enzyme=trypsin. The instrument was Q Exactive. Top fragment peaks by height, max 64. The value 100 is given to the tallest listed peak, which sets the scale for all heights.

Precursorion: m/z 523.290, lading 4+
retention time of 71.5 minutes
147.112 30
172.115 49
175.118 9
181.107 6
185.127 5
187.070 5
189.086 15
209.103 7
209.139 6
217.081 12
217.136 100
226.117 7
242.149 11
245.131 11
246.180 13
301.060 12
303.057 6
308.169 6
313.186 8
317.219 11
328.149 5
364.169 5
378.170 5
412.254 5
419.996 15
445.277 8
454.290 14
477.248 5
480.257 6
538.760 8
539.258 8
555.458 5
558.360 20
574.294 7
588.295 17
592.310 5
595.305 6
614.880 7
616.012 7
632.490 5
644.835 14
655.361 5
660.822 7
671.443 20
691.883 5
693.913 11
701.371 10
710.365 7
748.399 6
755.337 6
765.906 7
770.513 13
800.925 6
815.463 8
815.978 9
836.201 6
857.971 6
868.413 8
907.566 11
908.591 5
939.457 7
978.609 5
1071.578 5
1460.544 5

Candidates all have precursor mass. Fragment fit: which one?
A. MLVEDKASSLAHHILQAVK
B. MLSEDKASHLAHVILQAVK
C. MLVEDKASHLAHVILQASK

Candidate B. Looking at matched b and y ions, we get 9 for A, 17 for B and 3 for C.

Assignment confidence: 0.99
Assigned peaks: y1 at 147.112, internal-AH-CO at 181.107, internal-LA at 185.127, internal-SE-CO at 189.086, internal-AH at 209.103, internal-SE at 217.081, a2 at 217.136, internal-LQ at 242.149, b2 at 245.131, y2 at 246.180, internal-AHV at 308.169, internal-LQA at 313.186, y3 at 317.219, internal-LQAV at 412.254, y4 at 445.277, y8++ at 454.290, y5 at 558.360, y11++ at 614.880, y17+++ at 616.012, b12++ at 660.822, y6 at 671.443, y13++ at 693.913, b13++ at 710.365, y7 at 770.513, y15++ at 815.463, y8 at 907.566, y9 at 978.609